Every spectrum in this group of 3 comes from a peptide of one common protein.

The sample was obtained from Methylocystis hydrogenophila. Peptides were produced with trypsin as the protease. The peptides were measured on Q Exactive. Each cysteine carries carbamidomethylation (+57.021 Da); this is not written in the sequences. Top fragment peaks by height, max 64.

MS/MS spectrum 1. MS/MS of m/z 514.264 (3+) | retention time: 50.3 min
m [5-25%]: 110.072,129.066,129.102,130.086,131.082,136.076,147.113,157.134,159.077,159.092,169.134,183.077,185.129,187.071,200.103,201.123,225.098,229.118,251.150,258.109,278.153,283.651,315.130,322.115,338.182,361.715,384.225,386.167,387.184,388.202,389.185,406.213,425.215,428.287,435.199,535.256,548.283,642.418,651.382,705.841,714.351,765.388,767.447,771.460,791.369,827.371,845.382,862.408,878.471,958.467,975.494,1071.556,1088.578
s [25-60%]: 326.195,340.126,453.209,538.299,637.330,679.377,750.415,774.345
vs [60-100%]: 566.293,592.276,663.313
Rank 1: IDSHLIAQAGEQMK
Assignment confidence: 0.99
Identified fragments: 110.07 is H immonium, 129.07 is internal-AG, 129.10 is y1-H2O, 130.09 is y1-NH3, 147.11 is y1, 157.13 is internal-IA-CO, 159.08 is internal-GE-CO, 185.13 is internal-IA, 187.07 is internal-GE, 200.10 is internal-AQ, 201.12 is a2, 225.10 is internal-SH, 229.12 is b2, 251.15 is internal-HL, 258.11 is internal-EQ, 278.15 is y2, 283.65 is b5^2, 315.13 is internal-GEQ, 322.12 is internal-DSH-H2O, 338.18 is internal-SHL, 340.13 is internal-DSH, 384.23 is internal-IAQA, 386.17 is internal-QAGE, 387.18 is y7-H2O^2, 388.20 is y3-H2O, 389.19 is y3-NH3, 406.21 is y3, 425.22 is a4, 435.20 is b4-H2O, 453.21 is b4, 535.26 is y4, 538.30 is a5, 548.28 is b5-H2O, 566.29 is b5, 592.28 is y5, 651.38 is a6, 663.31 is y6, 679.38 is b6, 705.84 is y13-NH3^2, 714.35 is y13^2, 750.42 is b7, 774.35 is y7-NH3, 791.37 is y7, 845.38 is y8-NH3, 862.41 is y8, 878.47 is b8, 958.47 is y9-NH3, 975.49 is y9, 1071.56 is y10-NH3, 1088.58 is y10

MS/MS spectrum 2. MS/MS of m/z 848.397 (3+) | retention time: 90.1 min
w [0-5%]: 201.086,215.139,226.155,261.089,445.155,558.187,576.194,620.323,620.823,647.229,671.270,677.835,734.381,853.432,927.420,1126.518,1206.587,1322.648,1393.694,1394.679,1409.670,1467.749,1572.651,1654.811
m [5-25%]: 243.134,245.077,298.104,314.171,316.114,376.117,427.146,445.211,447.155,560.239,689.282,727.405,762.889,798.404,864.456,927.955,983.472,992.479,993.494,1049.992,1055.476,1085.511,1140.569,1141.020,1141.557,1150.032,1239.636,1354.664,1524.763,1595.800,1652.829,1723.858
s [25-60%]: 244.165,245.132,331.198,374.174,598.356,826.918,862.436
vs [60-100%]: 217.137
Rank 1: MLEADEMAGAGLDVFEHEPAVSPK
Assignment confidence: 0.99
Identified fragments: 201.09 is internal-EA, 215.14 is internal-LE-CO, 217.14 is a2, 226.16 is y2-H2O, 243.13 is internal-LE, 244.17 is y2, 245.08 is internal-DE, 245.13 is b2, 261.09 is internal-EM, 298.10 is internal-EAD-H2O, 314.17 is y3-NH3, 316.11 is internal-EAD, 331.20 is y3, 374.17 is b3, 376.12 is internal-DEM, 445.16 is internal-EADE, 445.21 is b4, 447.16 is internal-ADEM, 560.24 is b5, 598.36 is y6, 620.32 is y11^2, 620.82 is y11^2+i, 671.27 is b6-H2O, 677.84 is y12^2, 689.28 is b6, 727.41 is y7, 734.38 is y13^2, 762.89 is y14^2, 798.40 is y15^2, 826.92 is y16^2, 853.43 is y17-H2O^2, 862.44 is y17^2, 864.46 is y8, 927.96 is y18^2, 983.47 is y19-H2O^2, 992.48 is y19^2, 993.49 is y9, 1049.99 is y20^2, 1085.51 is y21^2, 1140.57 is y10, 1141.02 is y22-H2O^2, 1150.03 is y22^2, 1239.64 is y11, 1354.66 is y12, 1467.75 is y13, 1524.76 is y14, 1595.80 is y15, 1652.83 is y16, 1723.86 is y17

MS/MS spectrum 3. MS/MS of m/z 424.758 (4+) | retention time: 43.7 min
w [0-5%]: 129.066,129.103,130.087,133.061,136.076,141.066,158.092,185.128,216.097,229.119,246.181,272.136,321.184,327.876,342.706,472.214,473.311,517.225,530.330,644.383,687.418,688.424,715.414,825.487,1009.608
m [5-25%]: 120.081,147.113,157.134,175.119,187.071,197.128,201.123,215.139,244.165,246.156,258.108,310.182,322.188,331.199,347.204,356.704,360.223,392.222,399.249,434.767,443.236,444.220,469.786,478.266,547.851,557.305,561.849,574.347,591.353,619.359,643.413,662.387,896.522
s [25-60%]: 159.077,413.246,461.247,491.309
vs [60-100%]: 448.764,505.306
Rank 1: LAHLRPHAILINTAR
Assignment confidence: 0.99
Identified fragments: 157.13 is a2, 158.09 is y1-NH3, 175.12 is y1, 185.13 is b2, 216.10 is internal-NT, 246.16 is y2, 322.19 is b3, 347.20 is y3, 413.25 is b7^2, 443.24 is y4-H2O, 444.22 is y4-NH3, 448.76 is b8^2, 461.25 is y4, 505.31 is b9^2, 557.31 is y5-NH3, 561.85 is b10^2, 574.35 is b5-NH3, 687.42 is y6, 688.42 is b6, 825.49 is b7, 896.52 is b8, 1009.61 is b9

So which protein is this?
D-glycerate dehydrogenase (EHO51_13890, A0A3G8M9F1, Methylocystis rosea).

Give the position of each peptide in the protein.
IDSHLIAQAGEQMK (60-73), LAHLRPHAILINTAR (229-243), MLEADEMAGAGLDVFEHEPAVSPK (255-278).

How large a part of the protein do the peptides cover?
53 of the 331 residues, or 16%.